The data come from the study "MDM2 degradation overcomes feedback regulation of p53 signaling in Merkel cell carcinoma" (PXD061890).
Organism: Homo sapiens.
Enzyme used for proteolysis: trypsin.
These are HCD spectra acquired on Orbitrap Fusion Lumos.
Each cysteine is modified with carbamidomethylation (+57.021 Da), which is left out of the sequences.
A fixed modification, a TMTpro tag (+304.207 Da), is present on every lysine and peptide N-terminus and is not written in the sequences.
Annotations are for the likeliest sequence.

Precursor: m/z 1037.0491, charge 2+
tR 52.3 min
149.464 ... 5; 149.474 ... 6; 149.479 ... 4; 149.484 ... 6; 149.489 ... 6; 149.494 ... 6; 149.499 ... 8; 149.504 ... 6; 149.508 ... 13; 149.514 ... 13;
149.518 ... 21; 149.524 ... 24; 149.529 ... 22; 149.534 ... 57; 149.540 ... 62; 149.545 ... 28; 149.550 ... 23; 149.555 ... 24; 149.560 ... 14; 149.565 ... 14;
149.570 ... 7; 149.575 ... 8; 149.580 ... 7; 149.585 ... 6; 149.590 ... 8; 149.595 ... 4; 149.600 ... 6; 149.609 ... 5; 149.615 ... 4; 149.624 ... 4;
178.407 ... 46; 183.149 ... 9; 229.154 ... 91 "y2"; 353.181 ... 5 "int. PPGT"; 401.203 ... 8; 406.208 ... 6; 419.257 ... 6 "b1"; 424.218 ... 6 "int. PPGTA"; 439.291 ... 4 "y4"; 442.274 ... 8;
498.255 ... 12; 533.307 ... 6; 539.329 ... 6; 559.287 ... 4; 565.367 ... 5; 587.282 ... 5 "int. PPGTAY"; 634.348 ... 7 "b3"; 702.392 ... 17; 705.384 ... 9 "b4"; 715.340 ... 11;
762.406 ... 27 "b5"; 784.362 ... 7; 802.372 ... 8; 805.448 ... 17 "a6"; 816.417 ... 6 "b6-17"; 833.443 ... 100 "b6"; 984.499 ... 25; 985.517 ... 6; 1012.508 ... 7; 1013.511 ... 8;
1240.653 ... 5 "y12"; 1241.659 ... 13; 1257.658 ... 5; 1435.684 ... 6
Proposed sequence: NTNAGAPPGTAYQSPLPL
How sure: 60%
Runners-up: none found
Observed mass: 2072.084 Da